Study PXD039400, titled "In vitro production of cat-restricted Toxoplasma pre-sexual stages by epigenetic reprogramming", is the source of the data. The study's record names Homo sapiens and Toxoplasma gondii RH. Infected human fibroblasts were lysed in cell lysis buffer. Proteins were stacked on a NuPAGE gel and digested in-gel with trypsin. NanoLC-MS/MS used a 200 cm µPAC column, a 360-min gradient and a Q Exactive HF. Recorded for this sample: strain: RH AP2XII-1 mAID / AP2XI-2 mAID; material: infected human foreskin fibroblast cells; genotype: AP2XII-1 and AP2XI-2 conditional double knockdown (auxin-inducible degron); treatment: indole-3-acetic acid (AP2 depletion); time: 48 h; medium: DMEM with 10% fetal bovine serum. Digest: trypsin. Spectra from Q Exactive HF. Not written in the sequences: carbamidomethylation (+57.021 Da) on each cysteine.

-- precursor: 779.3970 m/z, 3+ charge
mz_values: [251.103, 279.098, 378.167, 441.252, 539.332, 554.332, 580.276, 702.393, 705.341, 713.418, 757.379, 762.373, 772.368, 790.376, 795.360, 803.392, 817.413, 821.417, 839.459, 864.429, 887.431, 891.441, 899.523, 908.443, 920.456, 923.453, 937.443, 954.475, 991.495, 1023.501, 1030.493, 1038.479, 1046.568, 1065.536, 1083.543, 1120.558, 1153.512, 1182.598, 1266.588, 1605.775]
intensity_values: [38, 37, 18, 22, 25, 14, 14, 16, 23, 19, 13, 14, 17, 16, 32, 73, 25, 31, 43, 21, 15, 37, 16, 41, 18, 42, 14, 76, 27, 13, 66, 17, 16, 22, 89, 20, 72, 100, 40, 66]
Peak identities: y6 at 795.360, y7 at 923.453, y8 at 1038.479, y9 at 1153.512, y10 at 1266.588, y13 at 1605.775, y13²⁺ at 803.392, y15-NH3²⁺ at 908.443
Best match: QLVYLNPELLDDKETEFNR (good)
Modified residues: none | Formula: C104H162N26O35 | Theoretical neutral mass: 2335.1696 Da | Explained intensity: 29% | Bonds covered: 6 of 18 | Protein: Nitric oxide synthase-interacting protein (BN1205_029100, A0A125YVF0) | Protein's organism: Toxoplasma gondii | Observed mass: 2335.169 Da | Residues whose order the peaks leave open: Q1-N6, P7-L9, E14-R19
Probable second peptide in the scan: DYVVEDGDIIFFK, charge 2, m/z 780.39; its peaks: b2 at 279.098, b3 at 378.167, y4 at 554.332, y7 at 839.459, y10 at 1182.598